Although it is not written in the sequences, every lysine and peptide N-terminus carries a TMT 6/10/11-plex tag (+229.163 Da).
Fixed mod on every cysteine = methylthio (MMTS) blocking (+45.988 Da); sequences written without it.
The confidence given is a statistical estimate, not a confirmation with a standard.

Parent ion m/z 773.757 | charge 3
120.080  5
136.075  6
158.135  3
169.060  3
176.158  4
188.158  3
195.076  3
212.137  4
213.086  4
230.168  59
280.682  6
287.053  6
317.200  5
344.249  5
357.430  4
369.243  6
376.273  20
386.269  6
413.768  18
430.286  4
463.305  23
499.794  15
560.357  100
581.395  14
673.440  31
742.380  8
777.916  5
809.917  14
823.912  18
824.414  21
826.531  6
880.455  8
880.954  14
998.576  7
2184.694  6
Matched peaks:
376.273,y1 +K
463.305,y2 +S
560.357,y3 +P
280.682,y3++
673.440,y4 +I
386.269,b1 +R
826.531,b5
413.768,b5++
998.576,b7 +GD
499.794,b7++
823.912,b13++
880.455,b14++ +I
581.395,b3-NH3
230.168,tag ion
824.414,b13++ isotope
880.954,b14++ isotope
Possible identities:
* RVILDGDSEEM(ox)GVIPSK (good, 90%)
Mods: oxidation on M11
From protein: Disks large homolog 2 (Dlg2, Q63622)
Measured neutral mass: 2318.249 Da
Residues whose order the peaks leave open: V2-D5, G6-D7, S8-V13

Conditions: The study covers Mus musculus and Rattus norvegicus. Proteins were proteolysed with trypsin. Spectra were acquired on Q Exactive HF.